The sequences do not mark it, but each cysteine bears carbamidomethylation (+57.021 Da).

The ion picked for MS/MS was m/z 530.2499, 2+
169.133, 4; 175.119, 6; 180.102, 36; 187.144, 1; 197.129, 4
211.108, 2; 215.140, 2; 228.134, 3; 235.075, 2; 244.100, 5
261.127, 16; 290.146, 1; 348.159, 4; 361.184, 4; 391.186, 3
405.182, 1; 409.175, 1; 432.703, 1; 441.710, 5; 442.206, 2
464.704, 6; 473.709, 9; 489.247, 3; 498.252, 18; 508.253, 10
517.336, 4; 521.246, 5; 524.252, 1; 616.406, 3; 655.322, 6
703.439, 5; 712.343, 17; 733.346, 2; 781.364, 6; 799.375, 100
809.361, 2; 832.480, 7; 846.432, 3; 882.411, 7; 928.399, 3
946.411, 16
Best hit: IM[+15.9949]SGFFADR, 0.99
Calculated mass: 1058.4855 Da | Error: -0.3 ppm | Bonds covered: 8 of 8 | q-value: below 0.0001 | From protein: Major facilitator superfamily protein (FEAC_21480, A0A0D8FUX4) | Position in protein: 285-293 | Taxon: Ferrimicrobium acidiphilum | Precursor neutral mass: 1058.485 Da
Peak annotations: y1 at 175.119, y2 at 290.146, y3 at 361.184, y4 at 508.253, y5 at 655.322, y6 at 712.343, y7 at 799.375, y8 at 946.411, y8++ at 473.709, b2 at 261.127, b3 at 348.159, b4 at 405.182, y7-H2O at 781.364, y7-H2O++ at 391.186, y8-CH4SO at 882.411, y8-H2O at 928.399, y8-CH4SO++ at 441.710, y8-H2O++ at 464.704, b2-CH4SO at 197.129, prec-CH4SO++ at 498.252, prec-H2O++ at 521.246, M[+15.9949]S internal at 235.075

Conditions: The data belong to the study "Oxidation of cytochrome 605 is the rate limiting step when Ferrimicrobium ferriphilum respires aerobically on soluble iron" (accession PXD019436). Sample species: Ferrimicrobium acidiphilum DSM 19497. Sample details: strain: DSM 19497; material: cells. The enzyme used for digestion was trypsin. Mass spectrometer: Orbitrap Fusion. Fragmentation method: HCD.